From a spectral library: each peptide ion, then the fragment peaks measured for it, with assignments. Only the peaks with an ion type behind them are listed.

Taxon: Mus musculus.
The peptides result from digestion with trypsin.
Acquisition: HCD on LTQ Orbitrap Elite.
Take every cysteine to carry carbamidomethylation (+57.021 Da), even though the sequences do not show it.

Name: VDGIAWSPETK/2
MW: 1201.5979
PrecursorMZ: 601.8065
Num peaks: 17
129.102 119 y1-H2O+
147.112 141 y1+
187.108 144 a2+
215.103 173 b2+
242.151 125 internal GIA
248.161 132 y2+
272.124 411 b3+
357.214 245 a4+
385.208 114 b4+
456.247 92 b5+
474.255 254 y4+
552.266 105 y10++
561.288 374 y5+
747.364 478 y6+
818.403 999 y7+
988.515 144 y9+
1103.536 126 y10+
How sure: 99%